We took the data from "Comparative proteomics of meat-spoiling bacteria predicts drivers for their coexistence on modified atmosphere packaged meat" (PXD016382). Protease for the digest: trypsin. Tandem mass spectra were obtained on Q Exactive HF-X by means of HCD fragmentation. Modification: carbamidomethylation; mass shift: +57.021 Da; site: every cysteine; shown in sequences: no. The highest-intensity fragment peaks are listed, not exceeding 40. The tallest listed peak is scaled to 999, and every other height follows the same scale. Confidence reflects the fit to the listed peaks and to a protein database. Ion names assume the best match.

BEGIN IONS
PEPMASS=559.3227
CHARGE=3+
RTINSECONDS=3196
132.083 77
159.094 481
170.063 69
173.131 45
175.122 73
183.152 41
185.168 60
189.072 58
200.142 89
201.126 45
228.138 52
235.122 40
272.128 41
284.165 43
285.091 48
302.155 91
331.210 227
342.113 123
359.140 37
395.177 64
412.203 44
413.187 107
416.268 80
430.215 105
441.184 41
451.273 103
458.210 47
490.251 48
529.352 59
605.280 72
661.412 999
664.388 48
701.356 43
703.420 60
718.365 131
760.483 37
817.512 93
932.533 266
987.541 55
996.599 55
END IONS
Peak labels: 175.122: y1 +R; 416.268: y4 +IAG; 529.352: y5 +I; 996.599: y9; 228.138: b2 +NL; 200.142: a2
ID: NLAPHFPEQLIIAGR (0.90)
Mass error: +15.3 ppm
Matched intensity: 10%
Backbone bonds with an ion: 5 of 14
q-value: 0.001
Order not fixed by the main ion series: N1-L2, A3-F6, P7-L10, I12-G14